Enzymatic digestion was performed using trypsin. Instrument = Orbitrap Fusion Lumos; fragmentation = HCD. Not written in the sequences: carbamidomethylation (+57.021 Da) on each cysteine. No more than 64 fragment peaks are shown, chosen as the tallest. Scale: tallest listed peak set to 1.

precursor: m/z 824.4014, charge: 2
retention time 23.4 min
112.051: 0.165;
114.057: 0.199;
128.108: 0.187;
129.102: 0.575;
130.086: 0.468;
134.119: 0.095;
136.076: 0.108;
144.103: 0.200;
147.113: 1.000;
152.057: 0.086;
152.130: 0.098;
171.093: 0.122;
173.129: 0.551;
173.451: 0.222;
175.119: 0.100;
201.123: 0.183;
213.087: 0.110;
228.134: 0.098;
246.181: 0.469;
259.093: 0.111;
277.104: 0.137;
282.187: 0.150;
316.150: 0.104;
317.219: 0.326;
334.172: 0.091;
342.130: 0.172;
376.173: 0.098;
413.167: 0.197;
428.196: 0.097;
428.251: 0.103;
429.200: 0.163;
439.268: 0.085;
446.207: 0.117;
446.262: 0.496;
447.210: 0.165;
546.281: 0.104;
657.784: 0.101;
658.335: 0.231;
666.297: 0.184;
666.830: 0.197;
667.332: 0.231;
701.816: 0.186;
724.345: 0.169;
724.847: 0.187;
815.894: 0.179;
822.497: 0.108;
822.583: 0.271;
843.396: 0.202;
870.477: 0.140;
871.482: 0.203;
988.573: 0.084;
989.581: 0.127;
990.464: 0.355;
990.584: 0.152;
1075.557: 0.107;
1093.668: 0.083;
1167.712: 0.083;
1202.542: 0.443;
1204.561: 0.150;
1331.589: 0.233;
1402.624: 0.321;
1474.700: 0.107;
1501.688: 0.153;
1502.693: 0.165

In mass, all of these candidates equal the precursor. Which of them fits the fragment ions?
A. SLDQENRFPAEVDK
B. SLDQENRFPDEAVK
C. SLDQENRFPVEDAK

Option B.

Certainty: 98%
Ion assignments:
- y1, 147.113
- y1-H2O, 129.102
- a2, 173.129
- y4, 446.262
- y2, 246.181
- y1-NH3, 130.086
- b10, 1202.542
- b8, 990.464
- y3, 317.219
- b12, 1402.624
- b11, 1331.589
- y11^2+ 13C, 667.332
- y6, 658.335
- b7, 843.396
- y11^2+, 666.830
- PDEA internal, 413.167
- y12^2+ 13C, 724.847
- b12^2+, 701.816
- b11^2+, 666.297
- b2, 201.123
- p-NH3^2+, 815.894
- PDE internal, 342.130
- y12^2+, 724.345
- b13 13C, 1502.693
- b13, 1501.688
- PD internal, 213.087
- y9, 1075.557
- b3, 316.150
- y4-H2O, 428.251
- b11-NH3^2+, 657.784